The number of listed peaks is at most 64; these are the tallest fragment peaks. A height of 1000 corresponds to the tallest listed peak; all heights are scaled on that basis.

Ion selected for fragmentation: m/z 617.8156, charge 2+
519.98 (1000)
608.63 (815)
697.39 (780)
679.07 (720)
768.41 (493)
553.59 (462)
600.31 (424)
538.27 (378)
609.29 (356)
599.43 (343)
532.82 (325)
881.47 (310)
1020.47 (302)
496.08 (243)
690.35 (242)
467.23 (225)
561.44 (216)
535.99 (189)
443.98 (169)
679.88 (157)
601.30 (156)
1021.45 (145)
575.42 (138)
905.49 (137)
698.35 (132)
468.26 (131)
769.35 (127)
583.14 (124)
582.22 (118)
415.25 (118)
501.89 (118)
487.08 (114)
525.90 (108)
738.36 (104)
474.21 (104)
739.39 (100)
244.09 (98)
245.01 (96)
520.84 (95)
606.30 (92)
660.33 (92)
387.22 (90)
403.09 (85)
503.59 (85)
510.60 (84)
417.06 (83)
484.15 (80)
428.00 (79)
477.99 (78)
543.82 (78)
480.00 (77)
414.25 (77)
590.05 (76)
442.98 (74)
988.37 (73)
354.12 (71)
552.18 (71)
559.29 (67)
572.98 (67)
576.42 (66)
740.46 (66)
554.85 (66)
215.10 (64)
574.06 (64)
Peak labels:
ion	m/z
y3 +VLR	387.22
y4 +S	474.21
y5 +T	575.42
y6 +D	690.35
y8 +SQ	905.49
y9 +D	1020.47
y10^2+ +T	561.44
b2 +LT	215.10
b4 +DS	417.06
b6 +QD	660.33
parent-H2O^2+	608.63
y5 13C	576.42
y9 13C	1021.45
Assignment: LTDSQDTSVLR
Reliability: very high
Modified residues: none
Elemental formula: C50H87N15O21
Precursor mass error: -2.8 ppm
Bonds covered: 8 of 10
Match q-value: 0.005
Neutral mass: 1233.617 Da
Specificity: one end was not made by the enzyme

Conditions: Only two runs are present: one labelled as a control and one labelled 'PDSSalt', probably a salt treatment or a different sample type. Proteolytic enzyme: trypsin. Fragmentation by CID. The fragment scans are low resolution (about ±0.5 m/z).